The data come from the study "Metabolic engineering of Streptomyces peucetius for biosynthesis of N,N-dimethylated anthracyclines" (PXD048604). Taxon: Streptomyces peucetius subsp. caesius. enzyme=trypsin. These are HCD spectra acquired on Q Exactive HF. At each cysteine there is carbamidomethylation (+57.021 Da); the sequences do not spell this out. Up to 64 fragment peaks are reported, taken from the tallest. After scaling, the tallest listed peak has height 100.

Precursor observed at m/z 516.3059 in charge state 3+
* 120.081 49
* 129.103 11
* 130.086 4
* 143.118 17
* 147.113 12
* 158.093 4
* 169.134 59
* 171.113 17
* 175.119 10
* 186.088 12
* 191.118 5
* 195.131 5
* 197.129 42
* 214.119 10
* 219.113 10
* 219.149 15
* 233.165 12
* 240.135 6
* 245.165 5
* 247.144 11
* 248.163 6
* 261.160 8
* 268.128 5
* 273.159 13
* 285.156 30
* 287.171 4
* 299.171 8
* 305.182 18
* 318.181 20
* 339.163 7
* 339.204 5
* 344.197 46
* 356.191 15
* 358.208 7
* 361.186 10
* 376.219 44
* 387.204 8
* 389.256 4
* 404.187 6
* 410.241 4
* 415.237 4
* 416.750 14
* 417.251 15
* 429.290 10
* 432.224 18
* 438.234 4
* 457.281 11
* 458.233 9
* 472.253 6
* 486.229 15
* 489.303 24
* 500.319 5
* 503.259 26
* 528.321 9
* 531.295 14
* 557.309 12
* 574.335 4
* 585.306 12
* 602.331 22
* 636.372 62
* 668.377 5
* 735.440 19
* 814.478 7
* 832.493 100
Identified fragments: 832.493 y8, 636.372 y6, 169.134 int PV-CO, 120.081 immonium F, 344.197 int PVF, 376.219 y4, 197.129 int PV, 285.156 int VNA, 489.303 y5, 602.331 b6, 318.181 b3, 735.440 y7, 305.182 y3, 432.224 int AFVN, 143.118 a2, 171.113 b2, 417.251 b4, 219.149 int FV-CO, 416.750 y8²⁺, 531.295 b5, 186.088 int NA, 233.165 int FI-CO, 147.113 y1, 585.306 b6-NH3, 457.281 int LPVF, 129.103 y1-H2O, 247.144 int FV, 214.119 int VN, 219.113 int AF, 361.186 int FVN, 528.321 int PVFIA, 299.171 int NAL, 261.160 int FI, 358.208 y4-H2O, 814.478 y8-H2O, 248.163 y2, 191.118 int AF-CO, 158.093 int NA-CO, 130.086 y1-NH3, 389.256 a4, 574.335 a6, 287.171 y3-H2O
Peptide call: VAFVNALPVFIAGTK, near certain
Modifications: none | Elemental formula: C75H119N17O18 | Calculated mass: 1545.8919 Da | Precursor error: +2.6 ppm | Protein: Inositol-3-phosphate synthase (OGH68_18540, A0ABY6I8E6) | Protein positions: 154-168 | Species: Streptomyces peucetius | Stretches of unproven order: V1-A2